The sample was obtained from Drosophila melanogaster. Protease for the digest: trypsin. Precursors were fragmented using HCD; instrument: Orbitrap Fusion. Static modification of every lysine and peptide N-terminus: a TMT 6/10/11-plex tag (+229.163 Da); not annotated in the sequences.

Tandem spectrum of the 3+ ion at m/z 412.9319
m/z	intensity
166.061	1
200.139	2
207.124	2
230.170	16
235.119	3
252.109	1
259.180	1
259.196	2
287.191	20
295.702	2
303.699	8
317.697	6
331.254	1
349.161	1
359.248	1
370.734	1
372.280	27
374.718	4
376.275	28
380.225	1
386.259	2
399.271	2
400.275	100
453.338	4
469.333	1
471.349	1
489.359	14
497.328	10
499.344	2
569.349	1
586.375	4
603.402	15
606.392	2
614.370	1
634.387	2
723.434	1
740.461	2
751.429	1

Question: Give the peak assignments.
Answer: b(2) at 400.275, y(1) at 376.275, a(2) at 372.280, b(1) at 287.191, cleaved tag at 230.170, y(3) at 603.402, y(2) at 489.359, b(3) at 497.328, b(4)^2 at 317.697, y(3)-NH3 at 586.375, b(5)^2 at 374.718, internal PH at 235.119, b(4) at 634.387, a(1) at 259.196, internal PH-CO at 207.124, a(4) at 606.392, y(4) at 740.461, internal HN at 252.109, y(4)-NH3 at 723.434, y(4)^2 at 370.734, y(2)-H2O at 471.349, internal PHN at 349.161, a(3) at 469.333, y(1)-NH3 at 359.248

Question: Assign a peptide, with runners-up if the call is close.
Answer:
1) GLPHNIK [99%]

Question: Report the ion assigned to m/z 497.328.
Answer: Ion b(3) is the peak at m/z 497.328: the first 3 residues (GLP), charge 1+.

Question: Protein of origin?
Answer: MIP18 family protein galla-1 (galla-1, Q9V968), residues 165 to 171.